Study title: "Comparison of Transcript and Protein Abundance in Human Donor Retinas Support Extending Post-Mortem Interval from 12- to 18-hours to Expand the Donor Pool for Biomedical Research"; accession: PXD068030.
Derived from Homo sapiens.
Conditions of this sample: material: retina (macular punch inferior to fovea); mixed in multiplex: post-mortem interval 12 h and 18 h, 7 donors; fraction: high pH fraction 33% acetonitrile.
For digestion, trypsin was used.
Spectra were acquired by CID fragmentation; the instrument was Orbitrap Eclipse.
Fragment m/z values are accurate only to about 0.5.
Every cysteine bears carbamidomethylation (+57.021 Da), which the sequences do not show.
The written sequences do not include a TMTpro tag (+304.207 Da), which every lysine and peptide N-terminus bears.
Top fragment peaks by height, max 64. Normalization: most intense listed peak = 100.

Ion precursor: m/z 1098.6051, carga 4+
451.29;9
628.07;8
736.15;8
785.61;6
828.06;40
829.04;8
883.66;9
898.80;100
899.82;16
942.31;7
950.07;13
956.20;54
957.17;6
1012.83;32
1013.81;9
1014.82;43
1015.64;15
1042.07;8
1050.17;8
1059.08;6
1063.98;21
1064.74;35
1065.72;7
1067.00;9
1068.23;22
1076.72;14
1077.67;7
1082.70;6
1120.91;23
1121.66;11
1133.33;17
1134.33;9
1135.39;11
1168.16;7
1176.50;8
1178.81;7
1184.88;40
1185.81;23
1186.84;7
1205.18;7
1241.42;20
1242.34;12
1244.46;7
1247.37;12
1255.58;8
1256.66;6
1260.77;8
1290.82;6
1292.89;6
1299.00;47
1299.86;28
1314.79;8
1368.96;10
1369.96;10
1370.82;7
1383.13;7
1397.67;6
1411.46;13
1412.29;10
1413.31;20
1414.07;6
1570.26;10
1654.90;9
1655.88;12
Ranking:
1) LTRPGSSYFNLNPFEVLQIDPEVTDEEIKK 0.99
Modified residues: only the fixed ones
Calculated mass: 4390.3882 Da
Matched intensity: 55%
Cleavages seen: 14 of 29
Organism: Homo sapiens
Measured neutral mass: 4390.391 Da
Stretches of unproven order: L1-N12, P13-F14, P21-E22, E26-I28
Interpreted peaks:
451.29;9 "y1"
628.07;8 "y5 2+"
736.15;8 "y7 2+"
785.61;6 "y8 2+"
828.06;40 "b12 2+"
829.04;8 "n/a"
883.66;9 "y2"
898.80;100 "y10 2+"
899.82;16 "n/a"
942.31;7 "n/a"
950.07;13 "b14 2+"
956.20;54 "y11 2+"
957.17;6 "n/a"
1012.83;32 "y12 2+"
1013.81;9 "n/a"
1014.82;43 "b15 2+"
1015.64;15 "n/a"
1042.07;8 "n/a"
1050.17;8 "n/a"
1059.08;6 "n/a"
1063.98;21 "b16 2+"
1064.74;35 "n/a"
1065.72;7 "n/a"
1067.00;9 "n/a"
1068.23;22 "n/a"
1076.72;14 "y13 2+"
1077.67;7 "n/a"
1082.70;6 "n/a"
1120.91;23 "b17 2+"
1121.66;11 "n/a"
1133.33;17 "y14 2+"
1134.33;9 "n/a"
1135.39;11 "n/a"
1168.16;7 "n/a"
1176.50;8 "n/a"
1178.81;7 "n/a"
1184.88;40 "b18 2+"
1185.81;23 "n/a"
1186.84;7 "n/a"
1205.18;7 "n/a"
1241.42;20 "b19 2+"
1242.34;12 "n/a"
1244.46;7 "n/a"
1247.37;12 "y16 2+"
1255.58;8 "n/a"
1256.66;6 "n/a"
1260.77;8 "n/a"
1290.82;6 "n/a"
1292.89;6 "n/a"
1299.00;47 "b20 2+"
1299.86;28 "n/a"
1314.79;8 "n/a"
1368.96;10 "n/a"
1369.96;10 "y6"
1370.82;7 "y6 iso1"
1383.13;7 "n/a"
1397.67;6 "n/a"
1411.46;13 "n/a"
1412.29;10 "n/a"
1413.31;20 "n/a"
1414.07;6 "n/a"
1570.26;10 "n/a"
1654.90;9 "b12"
1655.88;12 "n/a"